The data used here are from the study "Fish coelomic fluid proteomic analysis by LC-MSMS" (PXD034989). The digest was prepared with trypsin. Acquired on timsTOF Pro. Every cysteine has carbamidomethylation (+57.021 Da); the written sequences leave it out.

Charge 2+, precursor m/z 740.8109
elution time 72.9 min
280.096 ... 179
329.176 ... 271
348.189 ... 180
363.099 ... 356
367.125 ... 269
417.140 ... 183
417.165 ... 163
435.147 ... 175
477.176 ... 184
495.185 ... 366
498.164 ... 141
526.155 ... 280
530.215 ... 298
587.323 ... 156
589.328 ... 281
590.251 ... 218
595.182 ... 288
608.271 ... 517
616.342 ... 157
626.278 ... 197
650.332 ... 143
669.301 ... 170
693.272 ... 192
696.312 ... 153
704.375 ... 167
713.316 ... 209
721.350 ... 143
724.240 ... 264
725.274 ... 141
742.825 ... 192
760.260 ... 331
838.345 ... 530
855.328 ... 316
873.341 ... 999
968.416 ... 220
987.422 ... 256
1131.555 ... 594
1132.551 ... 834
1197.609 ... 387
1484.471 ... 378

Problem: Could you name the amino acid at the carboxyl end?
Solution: Cysteine, symbol C.

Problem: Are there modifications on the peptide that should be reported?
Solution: Negative.

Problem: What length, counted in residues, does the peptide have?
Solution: The peptide is 12 residues long.

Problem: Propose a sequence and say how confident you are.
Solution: CSDYSFLIQSTC
Estimated confidence: confident, 99%

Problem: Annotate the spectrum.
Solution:
mz,ion
873.34,b(7)
608.27,y(5)
495.19,y(4)
363.10,b(3)
760.26,b(6)
855.33,b(7)-H2O
595.18,b(5)-H2O
526.16,b(4)
367.13,y(3)
968.42,b(8)-H2O
590.25,y(5)-H2O
477.18,y(4)-H2O
348.19,int(SFL)
280.10,y(2)
721.35,y(6)
498.16,a(4)

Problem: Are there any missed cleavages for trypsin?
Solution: It has none.

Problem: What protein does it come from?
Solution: Myelin regulatory factor (LOC109051060, A0A8C1K6S7, Cyprinus carpio), residues 1035 to 1046.

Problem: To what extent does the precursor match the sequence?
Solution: The calculated m/z equals 740.8078; accordingly, the error equals +4.2 ppm.